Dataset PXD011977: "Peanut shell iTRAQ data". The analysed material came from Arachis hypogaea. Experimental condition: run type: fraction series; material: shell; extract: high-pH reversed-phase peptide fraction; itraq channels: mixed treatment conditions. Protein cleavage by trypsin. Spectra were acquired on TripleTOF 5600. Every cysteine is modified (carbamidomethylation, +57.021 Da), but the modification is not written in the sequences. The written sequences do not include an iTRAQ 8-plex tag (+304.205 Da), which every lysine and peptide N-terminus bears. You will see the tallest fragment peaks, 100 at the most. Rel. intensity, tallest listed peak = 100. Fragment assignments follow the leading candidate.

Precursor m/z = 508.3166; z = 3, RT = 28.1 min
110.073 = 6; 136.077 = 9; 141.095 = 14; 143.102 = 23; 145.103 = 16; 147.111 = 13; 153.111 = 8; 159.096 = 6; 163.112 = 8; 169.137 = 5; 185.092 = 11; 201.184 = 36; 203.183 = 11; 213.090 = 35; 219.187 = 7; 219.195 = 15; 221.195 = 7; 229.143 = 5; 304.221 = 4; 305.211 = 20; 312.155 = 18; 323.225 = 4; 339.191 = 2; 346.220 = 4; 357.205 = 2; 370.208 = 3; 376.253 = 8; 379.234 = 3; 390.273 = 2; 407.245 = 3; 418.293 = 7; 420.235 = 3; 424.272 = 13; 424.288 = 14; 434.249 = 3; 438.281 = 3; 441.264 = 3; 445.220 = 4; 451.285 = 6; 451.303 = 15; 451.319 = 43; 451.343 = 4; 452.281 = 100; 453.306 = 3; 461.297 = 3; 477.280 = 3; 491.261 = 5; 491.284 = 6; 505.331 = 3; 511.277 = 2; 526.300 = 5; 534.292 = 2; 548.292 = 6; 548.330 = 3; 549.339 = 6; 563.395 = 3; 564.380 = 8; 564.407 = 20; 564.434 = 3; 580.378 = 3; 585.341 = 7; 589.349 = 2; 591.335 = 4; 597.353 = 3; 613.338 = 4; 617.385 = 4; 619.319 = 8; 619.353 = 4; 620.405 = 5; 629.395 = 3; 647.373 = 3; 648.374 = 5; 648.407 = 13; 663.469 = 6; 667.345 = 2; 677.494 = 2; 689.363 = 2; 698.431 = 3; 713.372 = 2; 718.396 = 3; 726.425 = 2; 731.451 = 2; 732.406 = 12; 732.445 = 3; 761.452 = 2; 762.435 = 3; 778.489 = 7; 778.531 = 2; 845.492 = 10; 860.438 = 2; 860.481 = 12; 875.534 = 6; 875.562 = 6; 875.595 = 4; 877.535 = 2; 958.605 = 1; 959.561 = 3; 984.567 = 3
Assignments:
mz,ion
451.319,y1
564.407,y2
663.469,y3
778.489,y4
875.562,y5
438.281,y5^2
452.281,b1
549.339,b2
648.407,b3
860.481,b5
959.561,b6
424.288,a1
620.405,a3
312.155,internal-VPD
Top candidate: FPVPDVIK [firm, 99%]
Formula: C59[13C]14H119N15[15N]2O17
Cleavages seen: 7 of 7
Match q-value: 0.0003
Order taken from the database: none